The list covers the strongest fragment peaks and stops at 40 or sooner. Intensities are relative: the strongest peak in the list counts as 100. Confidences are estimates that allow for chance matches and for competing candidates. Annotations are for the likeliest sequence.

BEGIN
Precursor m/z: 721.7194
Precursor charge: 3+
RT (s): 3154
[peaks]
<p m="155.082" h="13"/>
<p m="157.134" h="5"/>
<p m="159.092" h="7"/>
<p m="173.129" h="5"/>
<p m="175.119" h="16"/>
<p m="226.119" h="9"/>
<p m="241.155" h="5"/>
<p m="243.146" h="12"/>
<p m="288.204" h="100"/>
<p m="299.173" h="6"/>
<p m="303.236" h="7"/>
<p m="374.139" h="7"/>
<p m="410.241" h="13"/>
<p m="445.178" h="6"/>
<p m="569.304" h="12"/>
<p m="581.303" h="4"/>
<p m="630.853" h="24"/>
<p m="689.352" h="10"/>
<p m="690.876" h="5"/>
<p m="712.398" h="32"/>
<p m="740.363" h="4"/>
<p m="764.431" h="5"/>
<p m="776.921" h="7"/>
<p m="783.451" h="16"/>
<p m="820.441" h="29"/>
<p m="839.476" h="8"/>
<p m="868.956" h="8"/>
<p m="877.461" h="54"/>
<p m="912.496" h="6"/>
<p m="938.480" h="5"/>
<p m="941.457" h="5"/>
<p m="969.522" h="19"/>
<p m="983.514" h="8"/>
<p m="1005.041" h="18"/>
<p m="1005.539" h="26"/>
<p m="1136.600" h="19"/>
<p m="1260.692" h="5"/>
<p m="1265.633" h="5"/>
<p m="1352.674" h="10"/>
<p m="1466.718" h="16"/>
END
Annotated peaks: y1+ +R (175.119); y2+ +I (288.204); y12++ (712.398); y13++ +E (776.921); y14++ +S (820.441); y15++ +N (877.461); y16++ +K(+56.03) (969.522); y17++ +A (1005.041); b2+ +GP (155.082); b3+ +A (226.119); b4+ +K(+56.03) (410.241); b7+ +NSE (740.363); b17++ (938.480); y7-NH3+ (839.476); int K(+56.03)N (299.173); int PSRLD (569.304); y17++ M+1 (1005.539)
Rank 1: GPAK(+56.03)NSEPEEVIPSRLDIR
Est. probability: 0.40
Other contenders: something else 0.60

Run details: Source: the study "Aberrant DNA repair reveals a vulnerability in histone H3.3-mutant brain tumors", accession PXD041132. Species: Homo sapiens. Sample details: strain: U2OS; material: cells (histone gel bands from total extract). Proteolysis was carried out with trypsin. Spectra from Q Exactive HF, fragmentation method HCD.